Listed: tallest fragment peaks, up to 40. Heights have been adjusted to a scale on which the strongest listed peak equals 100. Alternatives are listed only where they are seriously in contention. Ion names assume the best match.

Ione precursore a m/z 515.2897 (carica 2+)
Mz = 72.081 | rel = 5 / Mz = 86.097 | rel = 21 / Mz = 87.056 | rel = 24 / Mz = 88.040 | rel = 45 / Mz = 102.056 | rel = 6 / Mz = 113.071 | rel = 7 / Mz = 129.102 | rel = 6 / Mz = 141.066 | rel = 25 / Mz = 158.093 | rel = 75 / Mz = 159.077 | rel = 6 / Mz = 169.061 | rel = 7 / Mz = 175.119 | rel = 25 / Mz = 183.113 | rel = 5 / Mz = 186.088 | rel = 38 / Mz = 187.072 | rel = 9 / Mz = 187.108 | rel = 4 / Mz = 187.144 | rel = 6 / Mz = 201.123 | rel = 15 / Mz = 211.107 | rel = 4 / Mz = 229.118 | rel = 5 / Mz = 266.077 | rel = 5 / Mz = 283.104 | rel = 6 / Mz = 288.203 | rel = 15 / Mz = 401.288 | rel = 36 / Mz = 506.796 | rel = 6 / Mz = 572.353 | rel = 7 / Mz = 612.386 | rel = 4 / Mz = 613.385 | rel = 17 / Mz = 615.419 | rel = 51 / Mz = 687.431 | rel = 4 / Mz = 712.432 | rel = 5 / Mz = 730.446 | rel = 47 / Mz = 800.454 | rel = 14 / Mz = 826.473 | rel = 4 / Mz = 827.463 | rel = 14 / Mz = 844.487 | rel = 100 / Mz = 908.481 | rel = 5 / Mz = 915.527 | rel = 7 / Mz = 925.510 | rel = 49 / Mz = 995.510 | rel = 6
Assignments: 175.119: y1 | 288.203: y2 | 401.288: y3 | 615.419: y5 | 730.446: y6 | 844.487: y7 | 915.527: y8 | 186.088: b2 | 712.432: y6-H2O | 826.473: y7-H2O | 827.463: y7-NH3 | 169.061: b2-NH3 | 283.104: b3-NH3 | 87.056: a1 | 158.093: a2 | 86.097: imm. L/I | 88.040: imm. D
Candidate sequences:
1. NANDTIILR (confidence 99%)
PTMs: none
Explained intensity: 70%
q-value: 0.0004
Source protein: RNA-binding protein 10 (RBM10, P98175)
Residues: 297-305
Neutral mass: 1028.565 Da
Residues the ladder does not order: T5-I6

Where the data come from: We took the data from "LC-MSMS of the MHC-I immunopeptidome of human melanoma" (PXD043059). Sample: Homo sapiens. The sample: extract: MHC class I immunoprecipitated peptides. Sample preparation did not include digestion with a protease. Source instrument: orbitrap.